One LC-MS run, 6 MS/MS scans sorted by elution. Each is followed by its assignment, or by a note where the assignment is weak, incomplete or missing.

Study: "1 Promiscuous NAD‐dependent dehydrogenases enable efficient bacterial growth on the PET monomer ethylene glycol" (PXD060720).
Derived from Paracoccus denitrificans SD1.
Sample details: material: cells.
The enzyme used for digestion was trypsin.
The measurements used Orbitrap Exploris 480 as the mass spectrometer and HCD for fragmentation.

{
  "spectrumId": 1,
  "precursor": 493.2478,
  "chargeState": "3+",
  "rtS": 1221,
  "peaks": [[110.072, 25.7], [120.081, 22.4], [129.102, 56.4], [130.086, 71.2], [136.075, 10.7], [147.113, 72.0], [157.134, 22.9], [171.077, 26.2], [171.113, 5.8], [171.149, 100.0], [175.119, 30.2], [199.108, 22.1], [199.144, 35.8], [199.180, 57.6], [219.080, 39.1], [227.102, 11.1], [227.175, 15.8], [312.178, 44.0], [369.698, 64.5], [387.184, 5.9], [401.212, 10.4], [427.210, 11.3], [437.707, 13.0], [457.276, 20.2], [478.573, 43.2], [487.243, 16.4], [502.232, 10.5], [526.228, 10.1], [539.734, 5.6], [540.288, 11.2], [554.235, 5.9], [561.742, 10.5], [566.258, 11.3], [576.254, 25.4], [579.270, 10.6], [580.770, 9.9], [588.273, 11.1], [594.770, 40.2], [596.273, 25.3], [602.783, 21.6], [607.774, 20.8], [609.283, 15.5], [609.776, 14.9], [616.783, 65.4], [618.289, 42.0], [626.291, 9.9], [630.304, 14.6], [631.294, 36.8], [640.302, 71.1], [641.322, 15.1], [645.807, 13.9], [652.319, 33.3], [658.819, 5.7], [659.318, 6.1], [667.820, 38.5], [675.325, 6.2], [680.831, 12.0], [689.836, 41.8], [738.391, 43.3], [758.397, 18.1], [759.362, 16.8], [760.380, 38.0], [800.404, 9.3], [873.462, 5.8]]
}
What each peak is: no ion series assigned
ID: none found

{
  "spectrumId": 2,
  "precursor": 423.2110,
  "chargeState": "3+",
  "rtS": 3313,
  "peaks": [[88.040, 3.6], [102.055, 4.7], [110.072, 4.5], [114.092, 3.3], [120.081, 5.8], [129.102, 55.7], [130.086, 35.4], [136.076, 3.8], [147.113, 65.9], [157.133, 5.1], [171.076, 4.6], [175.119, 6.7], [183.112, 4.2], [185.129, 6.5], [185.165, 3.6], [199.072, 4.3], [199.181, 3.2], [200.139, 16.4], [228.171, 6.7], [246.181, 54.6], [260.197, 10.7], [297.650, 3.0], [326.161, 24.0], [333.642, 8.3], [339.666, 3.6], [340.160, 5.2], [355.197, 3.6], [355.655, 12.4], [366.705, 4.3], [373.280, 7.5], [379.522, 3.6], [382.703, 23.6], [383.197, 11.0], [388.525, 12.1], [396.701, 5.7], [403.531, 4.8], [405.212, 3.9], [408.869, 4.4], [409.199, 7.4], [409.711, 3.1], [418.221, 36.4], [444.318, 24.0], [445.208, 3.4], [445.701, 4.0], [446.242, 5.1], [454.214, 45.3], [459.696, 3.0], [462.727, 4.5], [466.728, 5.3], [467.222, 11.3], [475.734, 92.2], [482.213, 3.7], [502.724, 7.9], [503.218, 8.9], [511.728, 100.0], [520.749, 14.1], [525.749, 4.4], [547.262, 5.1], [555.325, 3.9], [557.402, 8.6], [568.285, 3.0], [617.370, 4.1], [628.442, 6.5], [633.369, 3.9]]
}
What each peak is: no ion series assigned
ID: unassigned

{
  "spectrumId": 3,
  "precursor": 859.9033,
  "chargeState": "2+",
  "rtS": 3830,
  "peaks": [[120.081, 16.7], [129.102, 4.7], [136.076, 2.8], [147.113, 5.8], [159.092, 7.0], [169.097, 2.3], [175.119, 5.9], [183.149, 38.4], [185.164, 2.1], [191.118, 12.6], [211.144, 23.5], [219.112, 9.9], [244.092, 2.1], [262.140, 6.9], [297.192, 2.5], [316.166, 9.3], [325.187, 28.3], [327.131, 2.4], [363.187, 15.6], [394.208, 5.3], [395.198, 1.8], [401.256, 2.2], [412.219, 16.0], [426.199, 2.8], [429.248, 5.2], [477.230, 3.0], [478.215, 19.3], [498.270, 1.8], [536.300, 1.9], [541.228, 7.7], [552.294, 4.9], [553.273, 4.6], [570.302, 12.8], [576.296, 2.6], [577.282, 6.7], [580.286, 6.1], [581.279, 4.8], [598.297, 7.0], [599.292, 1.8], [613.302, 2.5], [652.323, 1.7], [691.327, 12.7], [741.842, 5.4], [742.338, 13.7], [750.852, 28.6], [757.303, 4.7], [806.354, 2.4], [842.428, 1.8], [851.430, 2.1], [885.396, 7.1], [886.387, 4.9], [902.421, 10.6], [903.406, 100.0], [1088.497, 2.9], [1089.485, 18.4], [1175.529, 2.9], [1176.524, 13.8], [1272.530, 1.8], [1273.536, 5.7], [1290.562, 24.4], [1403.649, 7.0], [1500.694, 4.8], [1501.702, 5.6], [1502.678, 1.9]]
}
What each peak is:
y1 +K: 147.113
y2 +D: 262.140
y3 +T: 363.187
y4 +N[+0.9840]: 478.215
y5 +V: 577.282
y6 +N: 691.327
y7 +D: 806.354
y8 +P: 903.406
y9 +W: 1089.485
y10 +S: 1176.524
y11 +N: 1290.562
y12 +L: 1403.649
y13 +P: 1500.694
y13++: 750.852
b2 +FA: 219.112
b3 +P: 316.166
b4 +L: 429.248
y1-H2O: 129.102
y8-H2O: 885.396
y8-NH3: 886.387
y11-NH3: 1273.536
y13-H2O++: 741.842
y13-NH3++: 742.338
b6-NH3: 613.302
a2: 191.118
a4: 401.256
internal AP: 169.097
internal PL-CO: 183.149
internal PL: 211.144
internal PLN: 325.187
internal PDN: 327.131
internal PLNS: 412.219
internal PDNV: 426.199
internal PDNVN[+0.9840]: 541.228
internal PLNSW: 598.297
immonium F: 120.081
immonium W: 159.092
y13 iso1: 1501.702
ID: FAPLNSWPDNVN[+0.9840]TDK - fairly confident
Theoretical neutral mass: 1717.7948 Da
Precursor error: -1.6 ppm
Bonds covered: 13 of 14
Protein: Catalase-peroxidase (katG, A1B4Z0)
Location: 120-134

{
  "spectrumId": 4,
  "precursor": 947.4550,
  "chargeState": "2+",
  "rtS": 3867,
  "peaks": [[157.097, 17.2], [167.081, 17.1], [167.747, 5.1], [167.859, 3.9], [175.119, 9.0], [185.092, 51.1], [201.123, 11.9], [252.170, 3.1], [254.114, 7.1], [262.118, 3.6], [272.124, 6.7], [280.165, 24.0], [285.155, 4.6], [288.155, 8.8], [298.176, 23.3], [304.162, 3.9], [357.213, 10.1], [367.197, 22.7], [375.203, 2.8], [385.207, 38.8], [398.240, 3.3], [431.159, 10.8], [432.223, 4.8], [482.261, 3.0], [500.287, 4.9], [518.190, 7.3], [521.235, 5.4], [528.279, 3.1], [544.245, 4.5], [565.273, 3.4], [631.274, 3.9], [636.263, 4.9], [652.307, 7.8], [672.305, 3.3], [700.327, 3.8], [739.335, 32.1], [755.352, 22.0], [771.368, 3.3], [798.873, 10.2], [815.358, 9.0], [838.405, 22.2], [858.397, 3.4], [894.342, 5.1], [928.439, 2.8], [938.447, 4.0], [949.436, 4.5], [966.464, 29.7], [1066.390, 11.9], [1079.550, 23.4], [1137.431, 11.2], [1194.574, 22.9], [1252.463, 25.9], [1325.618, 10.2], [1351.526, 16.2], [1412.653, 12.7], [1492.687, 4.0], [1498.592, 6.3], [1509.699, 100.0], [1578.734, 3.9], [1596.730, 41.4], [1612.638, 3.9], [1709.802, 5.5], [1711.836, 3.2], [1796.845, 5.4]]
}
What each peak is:
y1 +R: 175.119
y2 +E: 304.162
y4 +NF: 565.273
y5 +S: 652.307
y6 +S: 739.335
y7 +V: 838.405
y8 +Q: 966.464
y9 +I: 1079.550
y10 +D: 1194.574
y11 +M: 1325.618
y12 +S: 1412.653
y13 +P: 1509.699
y13++: 755.352
y14 +S: 1596.730
y14++: 798.873
y15 +I: 1709.802
y16 +S: 1796.845
b2 +PS: 185.092
b3 +I: 298.176
b4 +S: 385.207
b5 +P: 482.261
b7 +SM: 700.327
b8 +D: 815.358
b9 +I: 928.439
y8-NH3: 949.436
y14-H2O: 1578.734
b2-H2O: 167.081
b3-H2O: 280.165
b4-H2O: 367.197
a2: 157.097
a4: 357.213
p-H2O++: 938.447
internal SI: 201.123
internal SPS-H2O: 254.114
internal NF: 262.118
internal SPS: 272.124
internal SIS: 288.155
internal PSMD: 431.159
internal PSMDI: 544.245
internal PSMDIQ: 672.305
ID: PSISPSMDIQVSSNFER - confident
Theoretical neutral mass: 1892.8938 Da
Precursor error: +0.9 ppm
Bonds covered: 15 of 16
Protein: Threonine synthase (Pden_4315, A1BA35)
Location: 302-318

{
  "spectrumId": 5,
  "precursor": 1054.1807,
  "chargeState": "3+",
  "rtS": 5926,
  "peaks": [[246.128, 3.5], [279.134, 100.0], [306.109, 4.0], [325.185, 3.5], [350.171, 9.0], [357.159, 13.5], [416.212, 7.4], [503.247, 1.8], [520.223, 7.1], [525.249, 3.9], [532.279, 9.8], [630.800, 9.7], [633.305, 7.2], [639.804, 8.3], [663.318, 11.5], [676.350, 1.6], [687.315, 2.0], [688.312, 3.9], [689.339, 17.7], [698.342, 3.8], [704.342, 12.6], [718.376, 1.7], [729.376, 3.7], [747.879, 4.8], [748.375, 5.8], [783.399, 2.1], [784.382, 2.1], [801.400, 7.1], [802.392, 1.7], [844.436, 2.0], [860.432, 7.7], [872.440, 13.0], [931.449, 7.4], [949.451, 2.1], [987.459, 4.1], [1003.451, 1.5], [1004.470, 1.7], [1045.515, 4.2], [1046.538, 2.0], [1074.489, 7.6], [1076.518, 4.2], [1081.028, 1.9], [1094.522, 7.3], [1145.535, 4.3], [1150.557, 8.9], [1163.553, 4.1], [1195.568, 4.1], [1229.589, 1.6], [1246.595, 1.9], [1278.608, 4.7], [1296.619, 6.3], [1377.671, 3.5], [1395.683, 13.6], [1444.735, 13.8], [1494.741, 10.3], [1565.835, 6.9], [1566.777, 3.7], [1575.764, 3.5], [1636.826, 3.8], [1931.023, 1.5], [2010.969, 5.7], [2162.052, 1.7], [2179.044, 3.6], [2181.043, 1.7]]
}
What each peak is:
y2 +PY: 279.134
y3 +A: 350.171
y10: 1150.557
b7: 729.376
b9 +MA: 931.449
b10 +Y: 1094.522
b11 +T: 1195.568
b12 +T: 1296.619
b13 +V: 1395.683
b13++: 698.342
b14 +V: 1494.741
b14++: 747.879
b15++ +A: 783.399
b16 +A: 1636.826
b20: 2010.969
b22 +PA: 2179.044
b10-H2O: 1076.518
b12-H2O: 1278.608
b12-H2O++: 639.804
b13-H2O: 1377.671
b13-H2O++: 689.339
b21-H2O++: 1045.515
b22-NH3: 2162.052
b22-H2O++: 1081.028
internal PMQ: 357.159
internal PMQY: 520.223
internal PAPMQ: 525.249
internal PMQYL: 633.305
internal PAPMQY: 688.312
internal PMQYLA: 704.342
b14++ iso1: 748.375
ID: KLEETGAMAYTTVVAATASDPAPMQYLAPY - fairly confident
Theoretical neutral mass: 3159.5144 Da
Precursor error: +1.8 ppm
Bonds covered: 13 of 29
Protein: ATP synthase subunit alpha (atpA, A1B8N8)
Location: 220-249
Peptide ends: one end was not made by the enzyme

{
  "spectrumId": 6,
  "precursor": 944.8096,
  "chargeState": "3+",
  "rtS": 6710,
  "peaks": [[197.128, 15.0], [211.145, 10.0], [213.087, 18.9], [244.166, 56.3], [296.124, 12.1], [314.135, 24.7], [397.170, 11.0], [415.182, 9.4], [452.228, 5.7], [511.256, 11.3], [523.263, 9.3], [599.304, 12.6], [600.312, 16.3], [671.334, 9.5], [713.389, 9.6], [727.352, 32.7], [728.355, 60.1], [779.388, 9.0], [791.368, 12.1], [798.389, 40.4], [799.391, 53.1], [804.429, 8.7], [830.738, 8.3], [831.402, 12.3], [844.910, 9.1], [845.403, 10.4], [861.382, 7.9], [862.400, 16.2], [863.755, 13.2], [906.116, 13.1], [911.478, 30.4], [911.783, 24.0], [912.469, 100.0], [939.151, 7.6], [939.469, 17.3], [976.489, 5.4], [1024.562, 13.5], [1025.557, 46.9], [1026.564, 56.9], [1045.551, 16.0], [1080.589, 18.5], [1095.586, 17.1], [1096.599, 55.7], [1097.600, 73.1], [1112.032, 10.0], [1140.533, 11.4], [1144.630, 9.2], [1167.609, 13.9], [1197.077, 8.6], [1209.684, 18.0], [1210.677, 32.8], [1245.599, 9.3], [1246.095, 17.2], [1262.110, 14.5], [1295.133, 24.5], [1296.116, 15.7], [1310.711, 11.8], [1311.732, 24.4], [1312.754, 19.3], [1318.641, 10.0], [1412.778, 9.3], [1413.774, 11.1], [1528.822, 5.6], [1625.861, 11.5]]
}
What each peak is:
y2 +PK: 244.166
y11: 1045.551
y12 +V: 1144.630
y25++: 1262.110
y26++ +L: 1318.641
y27+++ +P: 911.783
b2 +VP: 197.128
y7-H2O: 713.389
ID: VPLGNEQINAIEAVAMVGGLSTSLADPK with a calcium ion in place of two protons (+37.947 Da); the site is not settled - tentative